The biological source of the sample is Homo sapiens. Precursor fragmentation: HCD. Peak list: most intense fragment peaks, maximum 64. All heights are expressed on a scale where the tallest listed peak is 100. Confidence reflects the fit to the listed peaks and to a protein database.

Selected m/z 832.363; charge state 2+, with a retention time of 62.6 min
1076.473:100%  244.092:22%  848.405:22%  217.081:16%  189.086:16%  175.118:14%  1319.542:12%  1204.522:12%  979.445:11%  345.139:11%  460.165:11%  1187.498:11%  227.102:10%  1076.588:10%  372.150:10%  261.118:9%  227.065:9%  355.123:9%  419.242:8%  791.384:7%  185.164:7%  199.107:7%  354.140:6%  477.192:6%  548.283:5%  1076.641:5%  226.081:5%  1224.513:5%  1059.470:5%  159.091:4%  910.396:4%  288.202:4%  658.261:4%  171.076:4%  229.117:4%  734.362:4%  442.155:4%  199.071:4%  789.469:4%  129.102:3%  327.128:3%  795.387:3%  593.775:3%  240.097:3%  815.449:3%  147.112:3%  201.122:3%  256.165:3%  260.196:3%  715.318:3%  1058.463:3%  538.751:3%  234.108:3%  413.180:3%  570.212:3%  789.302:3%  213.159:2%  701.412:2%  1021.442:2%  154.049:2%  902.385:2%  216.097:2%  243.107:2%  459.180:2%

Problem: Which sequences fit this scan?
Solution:
- SEQDQPMGGWEMIR - 99%

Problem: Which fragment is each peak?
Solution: Imm-W 159.091; y1 175.118; a2 189.086; b2-H2O 199.071; b2 217.081; y2 288.202; b3-H2O 327.128; b3 345.139; internal-QDQ 372.150; y3 419.242; b4-H2O 442.155; b4 460.165; y9++ 538.751; y4 548.283; b5-H2O 570.212; y10-H2O++ 593.775; internal-PMGGWE 658.261; y12-H2O++ 715.318; y5 734.362; y6 791.384; y7 848.405; y8 979.445; y9-NH3 1059.470

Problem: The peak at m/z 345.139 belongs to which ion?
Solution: Identity of m/z 345.139: b3 - the first 3 residues (SEQ), charge 1+.

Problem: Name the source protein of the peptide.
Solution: Lamin-B1 (LMNB1, P20700), residues 460 to 473.